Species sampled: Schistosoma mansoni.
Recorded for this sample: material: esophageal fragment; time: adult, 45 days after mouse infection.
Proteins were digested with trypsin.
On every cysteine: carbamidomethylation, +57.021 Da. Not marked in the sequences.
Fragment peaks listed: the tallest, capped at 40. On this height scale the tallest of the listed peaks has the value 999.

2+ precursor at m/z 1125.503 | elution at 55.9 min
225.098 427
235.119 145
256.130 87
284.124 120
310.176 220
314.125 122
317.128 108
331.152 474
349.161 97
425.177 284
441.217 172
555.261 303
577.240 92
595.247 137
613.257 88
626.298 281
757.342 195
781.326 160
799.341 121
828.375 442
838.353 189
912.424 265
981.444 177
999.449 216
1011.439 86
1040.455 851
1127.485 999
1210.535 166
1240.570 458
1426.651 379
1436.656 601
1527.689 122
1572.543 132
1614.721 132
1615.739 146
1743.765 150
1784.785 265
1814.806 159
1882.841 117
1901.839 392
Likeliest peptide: NPHSAESTWLSPDAMANMYK
Estimated confidence: 0.99
Modifications: none
Formula: C97H144N26O32S2
Theoretical neutral mass: 2248.9881 Da
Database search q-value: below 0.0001
Neutral mass: 2248.991 Da
Order not shown by the fragments: N1-H3, P12-D13, Y19-K20
Fragment matches: 225.10 HS internal | 235.12 PH internal | 284.12 PDA internal | 310.18 y2 | 317.13 MAN internal | 331.15 b3-H2O | 349.16 b3 | 425.18 HSAE internal | 441.22 y3 | 555.26 y4 | 626.30 y5 | 757.34 y6 | 828.38 y7 | 1011.44 y18-NH3++ | 1040.46 y9 | 1127.49 y10 | 1240.57 y11 | 1426.65 y12 | 1527.69 y13 | 1614.72 y14 | 1743.77 y15 | 1814.81 y16 | 1901.84 y17